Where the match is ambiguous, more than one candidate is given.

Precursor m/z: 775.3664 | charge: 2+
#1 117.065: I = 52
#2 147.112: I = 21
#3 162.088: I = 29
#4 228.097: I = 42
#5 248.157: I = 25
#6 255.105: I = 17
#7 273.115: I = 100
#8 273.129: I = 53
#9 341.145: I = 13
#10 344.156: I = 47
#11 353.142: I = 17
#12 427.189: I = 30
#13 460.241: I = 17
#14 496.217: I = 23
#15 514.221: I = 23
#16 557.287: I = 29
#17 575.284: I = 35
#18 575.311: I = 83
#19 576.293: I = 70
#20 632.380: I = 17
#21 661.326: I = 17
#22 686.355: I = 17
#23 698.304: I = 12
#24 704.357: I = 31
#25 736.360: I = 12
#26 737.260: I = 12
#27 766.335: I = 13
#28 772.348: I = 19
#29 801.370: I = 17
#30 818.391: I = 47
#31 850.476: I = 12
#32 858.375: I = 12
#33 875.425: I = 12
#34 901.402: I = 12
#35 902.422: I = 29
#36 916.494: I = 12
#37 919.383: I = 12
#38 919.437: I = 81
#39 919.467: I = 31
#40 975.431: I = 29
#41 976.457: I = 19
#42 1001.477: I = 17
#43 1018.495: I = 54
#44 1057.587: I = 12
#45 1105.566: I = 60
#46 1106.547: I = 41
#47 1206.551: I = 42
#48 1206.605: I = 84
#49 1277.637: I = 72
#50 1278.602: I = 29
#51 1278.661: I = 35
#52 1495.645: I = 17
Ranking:
#1 [+57.0215]-SQATSVTNEPTETK | 0.70
Neutral mass: 1548.718 Da
Fragment assignments: 147.11 y1, 248.16 y2, 575.31 y5, 704.36 y6, 818.39 y7, 919.44 y8, 1018.50 y9, 1206.61 y11, 1277.64 y12, 273.12 b2, 344.16 b3, 975.43 b9, 460.24 y4-H2O, 557.29 y5-H2O, 801.37 y7-NH3, 902.42 y8-NH3, 1001.48 y9-NH3, 255.11 b2-H2O, 427.19 b4-H2O, 514.22 b5-H2O, 117.07 a1, 341.15 int NEP

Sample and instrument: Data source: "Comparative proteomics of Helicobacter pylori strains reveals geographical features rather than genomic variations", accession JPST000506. Experimental condition: organism: Helicobacter pylori. Protein digestion was performed with trypsin.